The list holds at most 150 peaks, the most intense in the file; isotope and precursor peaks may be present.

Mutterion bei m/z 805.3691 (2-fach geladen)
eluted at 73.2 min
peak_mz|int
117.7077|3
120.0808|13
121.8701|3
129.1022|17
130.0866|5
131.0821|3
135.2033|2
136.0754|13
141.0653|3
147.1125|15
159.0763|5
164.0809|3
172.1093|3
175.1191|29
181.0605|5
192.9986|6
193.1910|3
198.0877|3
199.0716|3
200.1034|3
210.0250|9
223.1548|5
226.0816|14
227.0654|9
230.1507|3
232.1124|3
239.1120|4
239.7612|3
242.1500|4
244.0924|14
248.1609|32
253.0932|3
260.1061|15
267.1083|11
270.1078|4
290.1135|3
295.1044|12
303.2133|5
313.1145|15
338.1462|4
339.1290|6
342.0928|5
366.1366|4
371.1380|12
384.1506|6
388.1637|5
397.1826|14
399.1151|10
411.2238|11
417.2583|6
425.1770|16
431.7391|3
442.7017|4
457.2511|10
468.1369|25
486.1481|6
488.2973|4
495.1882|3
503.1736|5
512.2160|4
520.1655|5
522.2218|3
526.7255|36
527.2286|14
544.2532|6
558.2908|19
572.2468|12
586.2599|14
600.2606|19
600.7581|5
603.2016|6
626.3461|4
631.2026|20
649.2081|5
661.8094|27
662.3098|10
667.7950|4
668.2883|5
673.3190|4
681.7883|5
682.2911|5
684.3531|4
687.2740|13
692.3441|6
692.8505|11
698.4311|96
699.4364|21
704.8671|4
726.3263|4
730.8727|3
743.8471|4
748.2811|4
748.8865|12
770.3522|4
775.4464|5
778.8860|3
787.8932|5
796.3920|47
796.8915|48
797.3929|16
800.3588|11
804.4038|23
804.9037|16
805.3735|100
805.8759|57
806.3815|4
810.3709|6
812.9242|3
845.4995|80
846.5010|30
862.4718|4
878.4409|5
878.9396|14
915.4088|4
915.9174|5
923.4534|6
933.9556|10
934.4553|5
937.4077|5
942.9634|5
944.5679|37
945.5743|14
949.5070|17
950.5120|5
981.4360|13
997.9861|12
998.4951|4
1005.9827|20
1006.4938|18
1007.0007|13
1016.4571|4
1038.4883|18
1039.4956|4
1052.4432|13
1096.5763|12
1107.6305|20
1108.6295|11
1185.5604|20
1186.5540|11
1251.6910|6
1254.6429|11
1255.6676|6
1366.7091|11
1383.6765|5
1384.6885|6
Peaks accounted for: y(1) +K at 147.1125 | y(2) +T at 248.1609 | y(3) +Y at 411.2238 | y(4) +F at 558.2908 | y(5) +D at 673.3190 | y(6) +H at 810.3709 | y(7) +L at 923.4534 | y(8) +D at 1038.4883 | y(9) +F at 1185.5604 | y(10)++ +H at 661.8094 | y(11)++ +E at 726.3263 | b(2) +AS at 159.0763 | b(4) +EH at 425.1770 | b(5) +F at 572.2468 | b(6) +D at 687.2740 | b(7) +L at 800.3588 | b(8) +H at 937.4077 | b(9) +D at 1052.4432 | b(9)++ at 526.7255 | b(10)++ +F at 600.2606 | b(11)++ +Y at 681.7883 | y(1)-H2O at 129.1022 | y(1)-NH3 at 130.0866 | y(2)-H2O at 230.1507 | y(6)-NH3++ at 397.1826 | b(2)-H2O at 141.0653 | b(3)-H2O at 270.1078 | a(2) at 131.0821 | a(5) at 544.2532 | F immonium at 120.0808 | Y immonium at 136.0754 | b(9)++ iso1 at 527.2286 | b(10)++ iso1 at 600.7581 | y(10)++ iso1 at 662.3098 | b(11)++ iso1 at 682.2911 | y(8) iso1 at 1039.4956 | y(9) iso1 at 1186.5540
Best candidate: ASEHFDLHDFYTK - 0.99
Mods: none
Chemical formula: C74H100N18O23
Calculated mass: 1608.7209 Da
Error: +1.7 ppm
Protein match: Exportin-2 (NEMVEDRAFT_v1g185581, A7S4K7)
Position in protein: 409-421
Organism: Nematostella vectensis
Order not shown by the fragments: A1-S2

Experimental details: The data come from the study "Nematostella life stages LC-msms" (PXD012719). The sample was taken from Nematostella vectensis. The proteins underwent trypsin digestion. These are HCD spectra acquired on Q Exactive.